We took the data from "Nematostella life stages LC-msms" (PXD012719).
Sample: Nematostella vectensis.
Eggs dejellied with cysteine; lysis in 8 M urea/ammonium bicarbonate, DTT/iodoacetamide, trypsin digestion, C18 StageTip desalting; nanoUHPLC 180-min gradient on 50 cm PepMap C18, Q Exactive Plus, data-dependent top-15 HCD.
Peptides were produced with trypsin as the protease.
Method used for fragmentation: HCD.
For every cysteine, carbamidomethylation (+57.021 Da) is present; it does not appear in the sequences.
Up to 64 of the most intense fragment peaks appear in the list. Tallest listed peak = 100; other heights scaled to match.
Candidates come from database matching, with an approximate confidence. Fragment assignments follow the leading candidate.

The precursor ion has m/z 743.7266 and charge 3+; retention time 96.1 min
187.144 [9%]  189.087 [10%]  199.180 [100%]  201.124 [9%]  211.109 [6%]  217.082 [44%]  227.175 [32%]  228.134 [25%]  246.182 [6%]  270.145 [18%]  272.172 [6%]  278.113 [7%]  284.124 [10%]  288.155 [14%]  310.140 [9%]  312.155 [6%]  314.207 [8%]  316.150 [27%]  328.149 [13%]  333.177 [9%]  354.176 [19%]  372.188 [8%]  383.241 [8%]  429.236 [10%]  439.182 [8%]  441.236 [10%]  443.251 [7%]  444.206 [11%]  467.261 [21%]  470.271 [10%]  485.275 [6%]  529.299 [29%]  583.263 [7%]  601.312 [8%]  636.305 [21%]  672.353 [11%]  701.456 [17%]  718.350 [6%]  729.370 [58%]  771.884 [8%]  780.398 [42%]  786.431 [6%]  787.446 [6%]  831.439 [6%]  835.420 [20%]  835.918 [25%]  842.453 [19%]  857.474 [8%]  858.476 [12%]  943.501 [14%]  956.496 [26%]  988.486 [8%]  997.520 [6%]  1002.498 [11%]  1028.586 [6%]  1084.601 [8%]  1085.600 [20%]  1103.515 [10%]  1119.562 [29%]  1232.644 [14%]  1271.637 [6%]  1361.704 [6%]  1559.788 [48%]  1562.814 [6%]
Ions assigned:
y2 +VK 246.182
y3 +H 383.241
y4 +S 470.271
y5 +M 601.312
y6 +A 672.353
y7 +G 729.370
y8 +L 842.453
y9 +N 956.496
y10 +Y 1119.562
y11 +I 1232.644
y14 +PTE 1559.788
y14^2 780.398
b2 +II 227.175
b3 +S 314.207
b4 +E 443.251
b9 997.520
y14-NH3^2 771.884
y15-H2O^2 835.420
y15-NH3^2 835.918
a2 199.180
int SE-CO 189.087
int IS 201.124
int SE 217.082
int VQ 228.134
int YN 278.113
int PTE-H2O 310.140
int SEV 316.150
int PTE 328.149
int ISEV 429.236
int PTEI 441.236
int SEVQ 444.206
Suggested sequence: IISEVQPTEIYNLGAMSHVK (prob. 99%)
Mods: none; Mass error: +3.1 ppm; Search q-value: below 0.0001; Protein match: GDP-mannose 4,6-dehydratase (NEMVEDRAFT_v1g248392, A7T0R9); Location: 82-101; Organism: Nematostella vectensis; Precursor neutral mass: 2228.158 Da